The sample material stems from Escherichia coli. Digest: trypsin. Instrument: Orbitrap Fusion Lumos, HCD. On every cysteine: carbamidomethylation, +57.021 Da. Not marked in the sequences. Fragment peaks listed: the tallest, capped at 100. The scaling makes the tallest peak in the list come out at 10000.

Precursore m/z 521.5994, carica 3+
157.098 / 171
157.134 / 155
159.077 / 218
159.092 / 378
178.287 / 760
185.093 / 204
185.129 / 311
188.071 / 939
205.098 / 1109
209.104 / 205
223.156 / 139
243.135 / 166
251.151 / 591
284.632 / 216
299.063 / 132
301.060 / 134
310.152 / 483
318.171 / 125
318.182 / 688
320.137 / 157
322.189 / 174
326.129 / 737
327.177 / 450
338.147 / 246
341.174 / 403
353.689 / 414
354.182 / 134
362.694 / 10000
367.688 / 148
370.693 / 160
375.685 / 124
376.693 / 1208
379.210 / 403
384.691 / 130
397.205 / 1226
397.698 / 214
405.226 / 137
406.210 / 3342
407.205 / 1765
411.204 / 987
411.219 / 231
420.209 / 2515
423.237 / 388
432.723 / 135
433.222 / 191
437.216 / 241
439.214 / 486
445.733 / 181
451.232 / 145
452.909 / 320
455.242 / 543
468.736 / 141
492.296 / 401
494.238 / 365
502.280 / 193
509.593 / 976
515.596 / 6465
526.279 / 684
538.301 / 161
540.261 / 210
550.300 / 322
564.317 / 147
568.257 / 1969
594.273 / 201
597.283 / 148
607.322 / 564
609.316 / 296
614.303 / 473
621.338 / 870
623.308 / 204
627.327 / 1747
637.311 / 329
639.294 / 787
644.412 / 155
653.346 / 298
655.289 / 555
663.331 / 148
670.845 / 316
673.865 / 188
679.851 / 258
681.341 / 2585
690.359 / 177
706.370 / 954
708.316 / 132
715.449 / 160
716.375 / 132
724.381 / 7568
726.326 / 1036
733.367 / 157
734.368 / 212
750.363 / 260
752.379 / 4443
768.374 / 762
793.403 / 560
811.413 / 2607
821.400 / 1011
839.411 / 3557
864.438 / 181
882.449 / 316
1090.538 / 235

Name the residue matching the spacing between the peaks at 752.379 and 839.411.
With a residue mass of 87.032, serine (S) matches the gap of 87.032.

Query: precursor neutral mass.
Subtract 1.00728 from the m/z and multiply the result by 3: 1561.776 Da.

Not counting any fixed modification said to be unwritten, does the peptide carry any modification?
The answer is no.

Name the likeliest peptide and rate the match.
MGHIELASPTAHIW (confident, 99%)

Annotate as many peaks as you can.
362.69  y6^2+
724.38  y6
515.60  parent-H2O^3+
752.38  b7
839.41  b8
406.21  y7^2+
811.41  y7
681.34  b6
420.21  b8^2+
568.26  b5
407.21  internal-PTAH
627.33  y5
397.21  y7-H2O^2+
376.69  b7^2+
205.10  y1
821.40  b8-H2O
411.20  b8-H2O^2+
706.37  y6-H2O
326.13  b3
318.18  y2
526.28  y4
251.15  internal-HI
793.40  y7-H2O
455.24  y3
439.21  b4
310.15  internal-TAH
614.30  b12-H2O^2+
353.69  y6-H2O^2+
341.17  b6^2+
423.24  internal-TAHI
159.09  Imm-W
882.45  y8
670.85  b13-H2O^2+
185.13  internal-LA
653.35  a6
609.32  y5-H2O
679.85  b13^2+
437.22  internal-GHIE
1090.54  b11-H2O
411.22  a4
159.08  internal-AS
284.63  b5^2+
734.37  b7-H2O
540.26  a5
209.10  internal-AH
185.09  internal-SP
623.31  b12^2+
864.44  y8-H2O
322.19  internal-AHI
157.10  internal-SP-CO
243.14  internal-IE
157.13  internal-LA-CO
367.69  b7-H2O^2+
663.33  b6-H2O
468.74  b9^2+
223.16  internal-HI-CO
432.72  y8-H2O^2+
716.38  y13^2+

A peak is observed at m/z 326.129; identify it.
m/z 326.129 is due to b3, that is, the first 3 residues (MGH), charge 1+.

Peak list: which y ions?
y1, y2, y3, y4, y5, y6, y7, y8 and y13.

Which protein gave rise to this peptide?
DNA-directed RNA polymerase subunit beta' (rpoC, P0A8T8), residues 102 to 115.

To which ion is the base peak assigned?
The signal at m/z 362.694 corresponds to y6^2+, namely the last 6 residues (PTAHIW), charge 2+.